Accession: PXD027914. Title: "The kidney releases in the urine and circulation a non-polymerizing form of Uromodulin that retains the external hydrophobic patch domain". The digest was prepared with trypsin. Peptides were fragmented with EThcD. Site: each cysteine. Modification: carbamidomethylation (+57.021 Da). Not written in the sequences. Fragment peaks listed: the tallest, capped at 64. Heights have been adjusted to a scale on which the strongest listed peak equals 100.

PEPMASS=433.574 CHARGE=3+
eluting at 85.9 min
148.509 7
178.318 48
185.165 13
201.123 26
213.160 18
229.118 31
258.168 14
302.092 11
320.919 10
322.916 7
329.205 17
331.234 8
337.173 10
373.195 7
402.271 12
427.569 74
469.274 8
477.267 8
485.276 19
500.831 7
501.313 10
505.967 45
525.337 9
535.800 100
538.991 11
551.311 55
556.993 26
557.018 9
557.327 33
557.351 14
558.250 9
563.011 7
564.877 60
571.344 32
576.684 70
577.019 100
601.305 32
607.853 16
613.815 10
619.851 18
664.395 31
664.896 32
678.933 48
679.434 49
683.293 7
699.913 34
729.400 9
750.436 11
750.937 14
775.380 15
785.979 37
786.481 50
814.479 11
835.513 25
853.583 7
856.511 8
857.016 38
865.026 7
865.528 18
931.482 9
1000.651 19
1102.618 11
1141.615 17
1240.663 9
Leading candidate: DLTEALDRLPR
Reliability: high, 98%
Modified residues: none
Elemental formula: C55H95N17O19
Calculated monoisotopic mass: 1297.6990 Da
Bonds covered: 5 of 10
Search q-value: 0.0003
Residues whose order the peaks leave open: D1-L2, E4-D7, L9-P10
Assignments: y9(2+) (535.80), p-H2O(3+) (427.57), b2 (229.12), a2 (201.12), y8(2+) (485.28), c10 (1141.62), c7 (775.38), z4 (525.34), c8 (931.48), z8(2+) (477.27)